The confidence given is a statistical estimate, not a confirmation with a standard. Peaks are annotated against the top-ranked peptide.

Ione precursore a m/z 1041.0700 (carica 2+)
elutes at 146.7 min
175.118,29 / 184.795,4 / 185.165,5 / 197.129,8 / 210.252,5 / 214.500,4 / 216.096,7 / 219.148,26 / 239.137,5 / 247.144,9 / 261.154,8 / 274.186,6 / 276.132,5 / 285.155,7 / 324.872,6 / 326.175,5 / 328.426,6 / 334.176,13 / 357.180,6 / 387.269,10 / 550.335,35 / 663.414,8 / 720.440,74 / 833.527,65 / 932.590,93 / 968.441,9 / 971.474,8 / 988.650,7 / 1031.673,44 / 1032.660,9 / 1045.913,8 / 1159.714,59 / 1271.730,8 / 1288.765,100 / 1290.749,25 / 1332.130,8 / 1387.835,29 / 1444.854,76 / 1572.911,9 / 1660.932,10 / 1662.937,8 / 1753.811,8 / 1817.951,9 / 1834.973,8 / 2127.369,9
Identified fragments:
mz,ion
1288.765,y11
932.590,y8
1444.854,y13
720.440,y6
833.527,y7
1159.714,y10
1031.673,y9
550.335,y4
1387.835,y12
175.118,y1
219.148,a2
334.176,b3
1660.932,y15
387.269,y3
247.144,b2
1817.951,y17-NH3
1271.730,y11-NH3
1834.973,y17
663.414,y5
274.186,y2
Putative peptide: VFSSSQ(deam)GVEQVVLGLYIVR
Certainty: very likely
Alternatives: VFSSSQGVEQVVLGLYIVR at M+1 - long shot
Mods: deamidation on Q6
Formula: C95H153N23O29
Intensity explained: 79%
Cleavages seen: 16 of 18
Source protein: U6 snRNA-associated Sm-like protein LSm8 (LSM8, O95777)
Organism: Homo sapiens

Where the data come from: Source species: Homo sapiens. The sample: material: monocyte culture supernatant (secretome); method: SDS-PAGE in-gel digest, nanoLC-MS/MS Q Exactive HCD, label-free. Enzyme: trypsin. Fragmentation was done with HCD.